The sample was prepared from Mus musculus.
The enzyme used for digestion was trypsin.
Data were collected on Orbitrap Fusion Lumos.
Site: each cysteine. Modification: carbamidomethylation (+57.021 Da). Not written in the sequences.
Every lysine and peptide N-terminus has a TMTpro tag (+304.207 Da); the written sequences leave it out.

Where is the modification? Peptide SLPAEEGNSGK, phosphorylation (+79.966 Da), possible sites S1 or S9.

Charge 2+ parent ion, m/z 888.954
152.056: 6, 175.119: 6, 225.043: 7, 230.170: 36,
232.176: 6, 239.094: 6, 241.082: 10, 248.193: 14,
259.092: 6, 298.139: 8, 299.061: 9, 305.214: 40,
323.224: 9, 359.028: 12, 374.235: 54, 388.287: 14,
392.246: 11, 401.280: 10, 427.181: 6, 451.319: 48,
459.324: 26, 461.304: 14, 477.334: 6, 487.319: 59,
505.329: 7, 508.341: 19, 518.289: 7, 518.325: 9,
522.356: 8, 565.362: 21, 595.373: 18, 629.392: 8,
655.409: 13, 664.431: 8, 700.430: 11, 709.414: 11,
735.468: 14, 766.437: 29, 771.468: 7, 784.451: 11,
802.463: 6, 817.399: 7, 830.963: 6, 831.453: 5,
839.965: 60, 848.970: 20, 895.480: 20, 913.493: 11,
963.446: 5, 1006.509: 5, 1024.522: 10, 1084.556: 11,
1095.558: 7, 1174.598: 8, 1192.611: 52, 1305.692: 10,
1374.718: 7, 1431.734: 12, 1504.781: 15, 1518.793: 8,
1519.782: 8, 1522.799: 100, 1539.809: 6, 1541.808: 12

S1 accounts for y5 at 766.437, y6 at 895.480 and y9 at 1192.611, which S9 cannot do. Site = S1; peptide = S[Phospho]LPAEEGNSGK.

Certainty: 99%
Assigned peaks:
- 451.32: y1
- 508.34: y2
- 595.37: y3
- 709.41: y4
- 766.44: y5
- 895.48: y6
- 1024.52: y7
- 1095.56: y8
- 1192.61: y9
- 1305.69: y10
- 1006.51: y7-H2O
- 1174.60: y9-H2O
- 487.32: b2-H3PO4
- 655.41: b4-H3PO4
- 784.45: b5-H3PO4
- 913.49: b6-H3PO4
- 1084.56: b8-H3PO4
- 839.97: p-H3PO4²⁺
- 298.14: internal PAE
- 427.18: internal PAEE
- 305.21: whole tag